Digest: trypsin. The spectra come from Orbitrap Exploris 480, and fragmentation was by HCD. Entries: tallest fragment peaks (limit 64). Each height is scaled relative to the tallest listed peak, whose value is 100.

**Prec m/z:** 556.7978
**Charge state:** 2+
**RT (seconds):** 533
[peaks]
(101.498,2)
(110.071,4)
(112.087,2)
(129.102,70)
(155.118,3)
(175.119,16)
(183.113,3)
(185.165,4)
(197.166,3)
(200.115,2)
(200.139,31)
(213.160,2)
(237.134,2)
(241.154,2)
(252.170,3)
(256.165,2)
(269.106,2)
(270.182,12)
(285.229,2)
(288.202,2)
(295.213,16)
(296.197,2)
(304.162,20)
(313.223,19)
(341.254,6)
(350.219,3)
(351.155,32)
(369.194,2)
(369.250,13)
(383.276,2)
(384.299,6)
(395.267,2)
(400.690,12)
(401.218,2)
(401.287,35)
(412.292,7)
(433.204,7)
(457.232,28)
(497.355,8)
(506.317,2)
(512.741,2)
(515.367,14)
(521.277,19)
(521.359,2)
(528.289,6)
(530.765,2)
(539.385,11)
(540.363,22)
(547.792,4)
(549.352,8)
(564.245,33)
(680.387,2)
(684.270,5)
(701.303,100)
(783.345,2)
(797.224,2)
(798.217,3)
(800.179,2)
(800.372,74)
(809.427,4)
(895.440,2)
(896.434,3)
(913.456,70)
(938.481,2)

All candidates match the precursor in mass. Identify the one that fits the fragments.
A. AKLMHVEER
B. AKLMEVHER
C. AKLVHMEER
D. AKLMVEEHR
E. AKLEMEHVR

Option C.

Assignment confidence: firm
Identified fragments: {"701.303": "y5", "800.372": "y6", "913.456": "y7", "564.245": "y4", "351.155": "y5^2", "200.139": "b2", "457.232": "y7^2", "304.162": "y2", "313.223": "b3", "521.277": "y8^2", "295.213": "b3-H2O", "175.119": "y1", "400.690": "y6^2", "549.352": "b5", "412.292": "b4", "433.204": "y3", "384.299": "a4", "341.254": "int KLV", "684.270": "y5-NH3", "809.427": "b7", "110.071": "imm H", "185.165": "int LV-CO", "547.792": "precursor-H2O^2", "350.219": "int LVH", "896.434": "y7-NH3", "183.113": "b2-NH3", "521.359": "a5", "237.134": "int VH", "680.387": "b6", "285.229": "a3", "296.197": "b3-NH3", "269.106": "int HM", "938.481": "b8", "895.440": "y7-H2O", "112.087": "imm R-NH3", "783.345": "y6-NH3", "395.267": "b4-NH3", "213.160": "int LV"}